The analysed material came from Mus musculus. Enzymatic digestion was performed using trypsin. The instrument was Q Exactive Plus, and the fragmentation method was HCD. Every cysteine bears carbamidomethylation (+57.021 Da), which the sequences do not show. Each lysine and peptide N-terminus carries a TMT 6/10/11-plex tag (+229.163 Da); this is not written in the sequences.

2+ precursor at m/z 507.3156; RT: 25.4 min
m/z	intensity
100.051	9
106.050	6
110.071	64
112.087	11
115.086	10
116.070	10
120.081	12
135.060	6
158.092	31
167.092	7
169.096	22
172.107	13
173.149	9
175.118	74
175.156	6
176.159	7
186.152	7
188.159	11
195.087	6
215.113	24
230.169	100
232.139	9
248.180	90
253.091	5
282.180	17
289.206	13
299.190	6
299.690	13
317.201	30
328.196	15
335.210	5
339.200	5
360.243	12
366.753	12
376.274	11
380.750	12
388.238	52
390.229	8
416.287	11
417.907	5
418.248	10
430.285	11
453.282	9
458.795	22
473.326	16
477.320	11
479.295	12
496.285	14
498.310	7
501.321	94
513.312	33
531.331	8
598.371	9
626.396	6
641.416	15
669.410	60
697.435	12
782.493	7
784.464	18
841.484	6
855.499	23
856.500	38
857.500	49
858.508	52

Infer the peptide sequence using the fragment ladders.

Since the precursor at m/z 507.3156 has charge 2+, its neutral mass is 1012.617 Da.

y series, C-terminal end first, starting from the mass of water plus a proton (19.018):
y1 175.118: +156.100 = R
y2 232.139: +57.021 = G
y ion 513.312: +281.173 = an unread stretch
y ion 626.396: +113.084 = L/I
y ion 697.435: +71.039 = A
Last y ion to whole peptide (MH+): 316.19 = S with the terminal +229.16

b ladder, read from the N-terminal end, beginning with a proton (1.007):
b1 317.201: +316.194 = S with the terminal +229.16
b2 388.238: +71.037 = A
b3 501.321: +113.083 = L/I
b4 598.371: +97.050 = P
b5 669.410: +71.039 = A
b6 782.493: +113.083 = L/I
MH+ - H2O - last b ion: 213.12 = perhaps G + R, or N + V (order unknown)

Assigned peptide SALPALGR, theoretical mass 1012.623 Da. Caveat: nothing in these steps tells L from I.

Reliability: 0.99
Peak assignments:
immonium R-17 112.087
y1-17 158.092
y1 175.118
y2-17 215.113
whole tag 230.169
y2 232.139
int. ALP 282.180
a1 289.206
b1 317.201
y3-17 328.196
int. PALG 339.200
a2 360.243
b2 388.238
a3 473.326
y5-17 496.285
prec-18(2+) 498.310
b3 501.321
y5 513.312
b4 598.371
y6 626.396
a5 641.416
b5 669.410
y7 697.435
b6 782.493